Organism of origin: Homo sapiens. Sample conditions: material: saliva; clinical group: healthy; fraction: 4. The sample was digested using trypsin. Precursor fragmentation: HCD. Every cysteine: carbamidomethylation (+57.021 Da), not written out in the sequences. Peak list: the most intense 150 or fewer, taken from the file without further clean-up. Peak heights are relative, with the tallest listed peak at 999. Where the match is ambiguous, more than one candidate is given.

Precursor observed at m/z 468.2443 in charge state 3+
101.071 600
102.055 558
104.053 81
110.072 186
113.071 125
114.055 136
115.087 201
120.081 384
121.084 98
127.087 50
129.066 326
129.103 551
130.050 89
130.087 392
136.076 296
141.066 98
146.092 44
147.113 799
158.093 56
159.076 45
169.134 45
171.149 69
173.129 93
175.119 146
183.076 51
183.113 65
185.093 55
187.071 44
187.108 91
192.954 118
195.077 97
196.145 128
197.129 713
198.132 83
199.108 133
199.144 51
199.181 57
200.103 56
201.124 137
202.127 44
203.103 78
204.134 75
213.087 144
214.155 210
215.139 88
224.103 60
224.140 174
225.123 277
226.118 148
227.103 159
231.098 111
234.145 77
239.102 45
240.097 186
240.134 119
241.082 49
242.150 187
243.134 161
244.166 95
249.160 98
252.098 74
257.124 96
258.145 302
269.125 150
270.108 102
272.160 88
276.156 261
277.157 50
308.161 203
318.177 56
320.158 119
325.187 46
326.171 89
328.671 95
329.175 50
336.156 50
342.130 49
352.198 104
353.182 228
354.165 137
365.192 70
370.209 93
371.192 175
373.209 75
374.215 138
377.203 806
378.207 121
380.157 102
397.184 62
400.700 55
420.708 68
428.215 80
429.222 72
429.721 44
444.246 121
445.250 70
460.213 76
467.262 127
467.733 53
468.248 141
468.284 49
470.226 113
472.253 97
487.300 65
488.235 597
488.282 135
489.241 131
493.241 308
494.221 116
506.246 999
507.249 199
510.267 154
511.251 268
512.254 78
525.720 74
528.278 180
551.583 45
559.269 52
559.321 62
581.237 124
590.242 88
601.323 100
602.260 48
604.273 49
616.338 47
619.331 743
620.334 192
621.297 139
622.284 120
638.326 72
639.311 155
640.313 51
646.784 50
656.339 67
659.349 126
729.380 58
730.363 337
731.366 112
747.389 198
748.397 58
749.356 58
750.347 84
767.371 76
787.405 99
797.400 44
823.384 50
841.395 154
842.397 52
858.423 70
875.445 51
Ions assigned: 506.246 -> y4, 377.203 -> y3, 147.113 -> y1, 619.331 -> y5, 101.071 -> a1, 488.235 -> y4-18, 102.055 -> imm E, 129.103 -> y1-18, 130.087 -> y1-17, 730.363 -> y6-17, 258.145 -> y2-18, 225.123 -> b2-17, 511.251 -> b4-17, 276.156 -> y2, 353.182 -> b3-18, 214.155 -> a2, 507.249 -> y4+i, 747.389 -> y6, 620.334 -> y5+i, 242.150 -> b2, 528.278 -> b4, 371.192 -> b3, 224.140 -> b2-18, 243.134 -> int. LE, 639.311 -> b5-17, 510.267 -> b4-18, 213.087 -> int. ET-18, 468.248 -> p^3, 354.165 -> b3-17, 489.241 -> y4-18+i, 378.207 -> y3+i, 320.158 -> b5-17^2, 731.366 -> y6-17+i, 231.098 -> int. ET, 601.323 -> y5-18, 257.124 -> int. QQ, 328.671 -> b5^2, 370.209 -> int. QQL, 215.139 -> int. LE-28, 512.254 -> b4-17+i, 203.103 -> int. ET-28, 767.371 -> b6-17, 638.326 -> b5-18, 858.423 -> y7-17, 365.192 -> y6-18^2, 656.339 -> b5, 748.397 -> y6+i, 729.380 -> y6-18, 640.313 -> b5-17+i, 875.445 -> y7, 277.157 -> y2+i, 329.175 -> b5^2+i
Candidate peptides: {"QLER(cit)QQLETEK": "very high"}
Molecular formula: C58H99N17O23; Error: +0.8 ppm; Matched intensity: 54%; Cleavages seen: 9 of 10; Protein: Ezrin (EZR, P15311); Species: Homo sapiens; Measured neutral mass: 1401.711 Da